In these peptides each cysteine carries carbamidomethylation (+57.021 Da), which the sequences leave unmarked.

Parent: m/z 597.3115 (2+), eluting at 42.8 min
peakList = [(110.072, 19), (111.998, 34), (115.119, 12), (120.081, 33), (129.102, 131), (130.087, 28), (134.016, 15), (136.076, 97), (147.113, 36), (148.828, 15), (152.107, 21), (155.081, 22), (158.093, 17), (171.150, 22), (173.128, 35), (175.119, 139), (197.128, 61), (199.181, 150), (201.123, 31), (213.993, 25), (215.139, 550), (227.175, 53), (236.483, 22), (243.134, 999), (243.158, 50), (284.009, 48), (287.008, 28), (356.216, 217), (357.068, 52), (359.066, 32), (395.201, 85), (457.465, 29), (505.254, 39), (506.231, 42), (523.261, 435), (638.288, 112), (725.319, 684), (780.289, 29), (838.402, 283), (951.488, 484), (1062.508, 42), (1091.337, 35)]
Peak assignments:
175.119	y1+ +R
395.201	y3+ +GY
523.261	y4+ +Q
638.288	y5+ +D
725.319	y6+ +S
838.402	y7+ +L
951.488	y8+ +L
243.134	b2+ +LE
356.216	b3+ +L
158.093	y1-NH3+
505.254	y4-H2O+
506.231	y4-NH3+
1062.508	y9-H2O+
215.139	a2+
173.128	int. LS-CO
199.181	int. LL-CO
201.123	int. LS
227.175	int. LL
136.076	imm Y
Possible peptides:
  LELLSDQGYR - 99%
Chemical formula: C52H84N14O18
Matched intensity: 85%
From protein: Exosome complex component RRP41 (EXOSC4, Q9NPD3)

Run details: Sample organism: Homo sapiens. The fragmentation method was HCD.